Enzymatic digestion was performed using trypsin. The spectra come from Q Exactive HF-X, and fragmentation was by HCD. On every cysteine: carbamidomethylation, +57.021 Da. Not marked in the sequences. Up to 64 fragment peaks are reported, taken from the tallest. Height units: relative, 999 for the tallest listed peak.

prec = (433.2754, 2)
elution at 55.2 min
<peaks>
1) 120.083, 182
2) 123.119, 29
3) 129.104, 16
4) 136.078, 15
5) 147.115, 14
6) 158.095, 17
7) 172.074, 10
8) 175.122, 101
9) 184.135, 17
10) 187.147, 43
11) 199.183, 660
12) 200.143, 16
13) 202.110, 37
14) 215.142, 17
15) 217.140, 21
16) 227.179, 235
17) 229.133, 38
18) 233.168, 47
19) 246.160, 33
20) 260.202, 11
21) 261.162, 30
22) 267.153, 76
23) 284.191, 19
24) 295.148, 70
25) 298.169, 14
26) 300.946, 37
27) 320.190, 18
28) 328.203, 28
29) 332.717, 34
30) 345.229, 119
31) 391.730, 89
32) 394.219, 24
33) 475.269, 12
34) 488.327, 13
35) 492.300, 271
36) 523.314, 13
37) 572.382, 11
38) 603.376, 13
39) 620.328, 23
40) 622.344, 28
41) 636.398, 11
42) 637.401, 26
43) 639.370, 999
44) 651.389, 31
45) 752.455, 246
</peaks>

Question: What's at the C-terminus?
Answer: Arginine, R.

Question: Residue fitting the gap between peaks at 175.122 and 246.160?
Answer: The distance between the peaks is 71.038, which fits the residue mass of alanine (A), 71.037.

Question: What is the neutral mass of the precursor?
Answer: By the relation M = (m/z − 1.00728) × 2, M is 864.536 Da.

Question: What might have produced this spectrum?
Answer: ILFFVAR
Confidence: confident, 99%

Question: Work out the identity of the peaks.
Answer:
120.083,immonium F
158.095,y1-NH3
175.122,y1
199.183,a2
227.179,b2
229.133,y2-NH3
233.168,int. LF-CO
246.160,y2
261.162,int. LF
267.153,int. FF-CO
295.148,int. FF
320.190,y5 2+
328.203,y3-NH3
345.229,y3
394.219,int. FFV
475.269,y4-NH3
492.300,y4
622.344,y5-NH3
639.370,y5
752.455,y6

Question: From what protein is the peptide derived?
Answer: MarR family transcriptional regulator (CKN69_04055, A0A2R7ZUA6, Carnobacterium divergens), residues 42 to 48 (shared; other genes: 1).

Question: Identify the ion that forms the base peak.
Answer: You are looking at y5 at m/z 639.370, which corresponds to the last 5 residues (FFVAR), charge 1+.